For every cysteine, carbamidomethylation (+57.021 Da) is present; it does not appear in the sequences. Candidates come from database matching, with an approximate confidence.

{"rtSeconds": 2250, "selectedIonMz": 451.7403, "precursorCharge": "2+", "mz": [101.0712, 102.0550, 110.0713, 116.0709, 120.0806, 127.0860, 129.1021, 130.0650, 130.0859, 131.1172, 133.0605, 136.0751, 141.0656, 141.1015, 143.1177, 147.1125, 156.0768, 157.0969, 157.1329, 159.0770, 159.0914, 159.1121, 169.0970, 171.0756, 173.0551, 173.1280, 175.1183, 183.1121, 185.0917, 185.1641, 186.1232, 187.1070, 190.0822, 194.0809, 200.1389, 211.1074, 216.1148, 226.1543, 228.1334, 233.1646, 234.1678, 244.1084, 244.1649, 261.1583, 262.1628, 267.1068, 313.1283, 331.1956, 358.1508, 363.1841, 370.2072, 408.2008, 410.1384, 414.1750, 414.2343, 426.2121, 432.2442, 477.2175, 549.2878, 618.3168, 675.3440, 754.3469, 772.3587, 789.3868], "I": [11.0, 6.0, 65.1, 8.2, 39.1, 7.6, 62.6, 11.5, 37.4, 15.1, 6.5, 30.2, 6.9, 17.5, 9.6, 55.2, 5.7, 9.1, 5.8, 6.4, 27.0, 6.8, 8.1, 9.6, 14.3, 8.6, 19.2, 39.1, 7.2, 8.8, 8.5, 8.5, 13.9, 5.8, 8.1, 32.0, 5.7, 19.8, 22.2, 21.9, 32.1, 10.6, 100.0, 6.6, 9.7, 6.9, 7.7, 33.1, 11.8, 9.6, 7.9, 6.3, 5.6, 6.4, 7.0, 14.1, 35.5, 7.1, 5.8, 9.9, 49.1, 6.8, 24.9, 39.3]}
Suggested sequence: LNGWTSPK
Est. probability: 99%
Modifications: none; Formula: C41H63N11O12; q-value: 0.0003; Source protein: Aconitate hydratase, mitochondrial (DASC09_047590, A0AAV5QRQ2); Position in protein: 244-251; Observed mass: 901.466 Da; Residues the ladder does not order: none
Marked peaks: 129.1021 [y_1-18], 130.0859 [y_1-17], 147.1125 [y_1], 157.0969 [int(SP-28)], 159.0914 [imm(W)], 185.0917 [int(SP)], 200.1389 [a_2], 211.1074 [b_2-17], 216.1148 [int(GW-28)], 226.1543 [y_2-18], 228.1334 [b_2], 244.1084 [int(GW)], 244.1649 [y_2], 331.1956 [y_3], 358.1508 [int(NGW)], 414.2343 [y_4-18], 432.2442 [y_4], 618.3168 [y_5], 675.3440 [y_6], 772.3587 [y_7-17], 789.3868 [y_7]

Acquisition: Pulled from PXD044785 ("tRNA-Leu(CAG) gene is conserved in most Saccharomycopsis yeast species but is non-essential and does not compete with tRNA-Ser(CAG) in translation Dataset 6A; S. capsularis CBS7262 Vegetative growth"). Taxon: Saccharomycopsis capsularis. Cells scraped from YPD agar; Preomics iST lysis, LysC/trypsin digestion, optional iST column fractionation; C18 nanoLC (60 min for fractions, 180 min for whole lysate) on Q Exactive, DDA top-12 HCD. The sample: strain: CBS7262; material: cells; time: vegetative growth, 3 days; medium: YPD agar. Cleavage enzyme: trypsin. Mass spectrometer Q Exactive, fragmentation HCD.